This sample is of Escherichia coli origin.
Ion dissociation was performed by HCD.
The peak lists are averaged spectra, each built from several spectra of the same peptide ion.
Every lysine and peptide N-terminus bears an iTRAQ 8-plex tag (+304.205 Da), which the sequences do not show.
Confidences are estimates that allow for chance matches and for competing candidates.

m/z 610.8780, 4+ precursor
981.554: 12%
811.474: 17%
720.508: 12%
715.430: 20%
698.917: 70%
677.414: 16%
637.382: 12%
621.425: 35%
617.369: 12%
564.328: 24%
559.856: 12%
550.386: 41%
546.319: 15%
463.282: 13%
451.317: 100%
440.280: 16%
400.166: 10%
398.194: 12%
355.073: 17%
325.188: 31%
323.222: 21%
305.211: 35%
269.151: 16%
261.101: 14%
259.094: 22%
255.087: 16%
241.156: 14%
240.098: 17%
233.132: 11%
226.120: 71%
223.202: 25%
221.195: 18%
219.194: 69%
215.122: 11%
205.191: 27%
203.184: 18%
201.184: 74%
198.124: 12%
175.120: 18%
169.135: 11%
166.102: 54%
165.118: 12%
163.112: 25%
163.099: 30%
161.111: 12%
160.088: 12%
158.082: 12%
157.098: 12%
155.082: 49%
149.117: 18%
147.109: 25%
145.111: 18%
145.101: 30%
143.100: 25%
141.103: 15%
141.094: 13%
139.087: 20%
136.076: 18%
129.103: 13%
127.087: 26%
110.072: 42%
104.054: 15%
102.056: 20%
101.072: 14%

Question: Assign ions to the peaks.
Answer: 451.317 y(1) | 550.386 y(2) | 621.425 y(3) | 463.282 b(2) | 564.328 b(3) | 677.414 b(4) | 698.917 b(8)++ | 811.474 b(10)++ | 546.319 b(3)-H2O | 325.188 internal-PQV | 715.430 internal-GKPQ | 101.072 immonium Q | 102.056 immonium E | 305.211 whole tag

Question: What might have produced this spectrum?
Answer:
1) TGTLTEGKPQVVAVK [0.99]

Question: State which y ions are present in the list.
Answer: y1, y2 and y3.

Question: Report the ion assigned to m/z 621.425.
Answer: The peak at m/z 621.425 comes from y(3), that is, the last 3 residues (AVK), charge 1+.

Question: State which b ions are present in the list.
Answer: b2, b3, b4, b8 and b10.

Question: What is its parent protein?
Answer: Copper-exporting P-type ATPase (copA, Q59385), residues 525 to 539.